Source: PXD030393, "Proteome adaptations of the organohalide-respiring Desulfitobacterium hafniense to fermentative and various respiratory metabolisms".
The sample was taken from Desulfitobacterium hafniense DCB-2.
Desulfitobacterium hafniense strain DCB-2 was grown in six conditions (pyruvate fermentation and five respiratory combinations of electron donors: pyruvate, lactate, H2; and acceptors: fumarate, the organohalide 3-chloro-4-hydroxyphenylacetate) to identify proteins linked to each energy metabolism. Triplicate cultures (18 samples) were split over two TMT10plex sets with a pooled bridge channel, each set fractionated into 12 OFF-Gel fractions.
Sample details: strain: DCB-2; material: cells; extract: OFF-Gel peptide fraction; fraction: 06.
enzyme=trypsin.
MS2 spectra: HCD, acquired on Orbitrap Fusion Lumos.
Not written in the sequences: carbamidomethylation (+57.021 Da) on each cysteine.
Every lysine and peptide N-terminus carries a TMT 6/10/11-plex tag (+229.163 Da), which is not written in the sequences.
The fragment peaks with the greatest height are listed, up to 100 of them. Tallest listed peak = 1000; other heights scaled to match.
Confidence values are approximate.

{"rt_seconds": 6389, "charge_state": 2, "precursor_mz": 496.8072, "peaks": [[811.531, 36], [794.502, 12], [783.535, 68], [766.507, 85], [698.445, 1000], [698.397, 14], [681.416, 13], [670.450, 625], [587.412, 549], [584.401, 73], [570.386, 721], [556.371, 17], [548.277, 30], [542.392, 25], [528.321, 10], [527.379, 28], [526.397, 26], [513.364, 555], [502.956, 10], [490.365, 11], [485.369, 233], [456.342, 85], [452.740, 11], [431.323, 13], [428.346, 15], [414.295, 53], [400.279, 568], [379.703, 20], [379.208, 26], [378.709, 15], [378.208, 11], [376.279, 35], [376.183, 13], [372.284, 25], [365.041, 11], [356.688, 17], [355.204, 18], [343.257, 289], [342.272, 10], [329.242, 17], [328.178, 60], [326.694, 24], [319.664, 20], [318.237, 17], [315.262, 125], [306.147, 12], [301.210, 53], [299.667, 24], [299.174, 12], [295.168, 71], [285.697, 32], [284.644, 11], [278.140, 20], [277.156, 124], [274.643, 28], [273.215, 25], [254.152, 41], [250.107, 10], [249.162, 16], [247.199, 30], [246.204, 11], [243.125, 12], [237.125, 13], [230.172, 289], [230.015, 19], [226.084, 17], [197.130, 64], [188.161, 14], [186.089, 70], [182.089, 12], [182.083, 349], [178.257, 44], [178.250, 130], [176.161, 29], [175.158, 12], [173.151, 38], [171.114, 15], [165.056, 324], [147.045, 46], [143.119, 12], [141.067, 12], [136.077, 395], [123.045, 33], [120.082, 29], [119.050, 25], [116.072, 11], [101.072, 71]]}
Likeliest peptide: LGLGQLY
Confidence: 98%
Matched intensity: 69%
Backbone bonds with an ion: 6 of 6
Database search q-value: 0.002
Protein: Transcription-repair-coupling factor (mfd, B8FZB7)
Precursor neutral mass: 991.600 Da
Cleavage: one end was not made by the enzyme
Order taken from the database: none
Fragment matches: b5 at 698.45, b4 at 570.39, a5 at 670.45, b2 at 400.28, b3 at 513.36, Y immonium at 136.08, y1 at 182.08, whole tag at 230.17, b1 at 343.26, a3 at 485.37, a1 at 315.26, y2-H2O at 277.16, Q immonium at 101.07, y2 at 295.17, int GQ at 186.09, a6 at 783.54, b6 at 811.53, a4 at 542.39, a2 at 372.28, int GL at 171.11, b5-NH3 at 681.42, int LGQ at 299.17, b6-NH3 at 794.50, int GL-CO at 143.12